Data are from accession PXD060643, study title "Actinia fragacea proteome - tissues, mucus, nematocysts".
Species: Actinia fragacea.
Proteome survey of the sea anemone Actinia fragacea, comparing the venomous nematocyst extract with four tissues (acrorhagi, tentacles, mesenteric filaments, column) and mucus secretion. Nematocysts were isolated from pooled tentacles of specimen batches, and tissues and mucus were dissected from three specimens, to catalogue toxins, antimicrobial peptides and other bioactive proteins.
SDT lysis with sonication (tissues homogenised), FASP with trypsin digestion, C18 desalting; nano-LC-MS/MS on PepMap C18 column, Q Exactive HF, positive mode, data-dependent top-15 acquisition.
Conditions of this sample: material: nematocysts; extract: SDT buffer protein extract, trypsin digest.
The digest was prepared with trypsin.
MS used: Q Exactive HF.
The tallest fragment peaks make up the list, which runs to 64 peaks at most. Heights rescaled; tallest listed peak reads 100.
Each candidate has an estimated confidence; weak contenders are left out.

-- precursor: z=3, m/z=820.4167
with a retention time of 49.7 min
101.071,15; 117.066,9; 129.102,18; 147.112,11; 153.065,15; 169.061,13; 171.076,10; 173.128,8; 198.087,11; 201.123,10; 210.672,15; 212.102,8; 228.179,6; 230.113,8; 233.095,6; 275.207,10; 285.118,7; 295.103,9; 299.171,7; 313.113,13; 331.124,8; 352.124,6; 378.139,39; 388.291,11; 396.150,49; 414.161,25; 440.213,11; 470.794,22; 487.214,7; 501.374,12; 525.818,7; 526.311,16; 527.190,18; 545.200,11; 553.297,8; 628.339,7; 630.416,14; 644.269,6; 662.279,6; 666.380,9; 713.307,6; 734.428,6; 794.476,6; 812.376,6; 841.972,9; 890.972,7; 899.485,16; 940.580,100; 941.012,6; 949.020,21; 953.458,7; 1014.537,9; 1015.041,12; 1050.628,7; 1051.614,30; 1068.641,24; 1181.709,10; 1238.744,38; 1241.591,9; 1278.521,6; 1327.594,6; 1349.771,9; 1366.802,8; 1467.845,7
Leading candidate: EGGSTMVDNTTQGIQPNVEILKK (firm)
Share of listed intensity explained: 67%; Bond coverage: 16 of 22; Source protein: Phosphotriesterase-related protein-like (LOC116288814, A0A6P8H7Q8); Protein positions: 91-113; Precursor neutral mass: 2458.228 Da; Stretches of unproven order: E1-S4, N9-T10, P16-V18
Fragment annotation: 101.071 [immonium Q]; 129.102 [y1-H2O]; 147.112 [y1]; 169.061 [b2-H2O]; 212.102 [internal-PN]; 230.113 [internal-TQ]; 233.095 [internal-TM]; 275.207 [y2]; 299.171 [internal-QGI]; 313.113 [b4-H2O]; 331.124 [b4]; 388.291 [y3]; 414.161 [b5-H2O]; 440.213 [internal-PNVE]; 470.794 [y8(2+)]; 501.374 [y4]; 525.818 [y9-H2O(2+)]; 526.311 [y9-NH3(2+)]; 545.200 [b6-H2O]; 553.297 [internal-PNVEI]; 630.416 [y5]; 644.269 [b7-H2O]; 662.279 [b7]; 666.380 [internal-PNVEIL]; 734.428 [y13(2+)]; 841.972 [y15(2+)]; 890.972 [y16-NH3(2+)]; 899.485 [y16(2+)]; 940.580 [y8]; 949.020 [y17(2+)]; 1014.537 [y18(2+)]; 1015.041 [y18(2+)+i]; 1050.628 [y9-H2O]; 1051.614 [y9-NH3]; 1068.641 [y9]; 1238.744 [y11]; 1278.521 [b13]; 1349.771 [y12-NH3]; 1366.802 [y12]; 1467.845 [y13]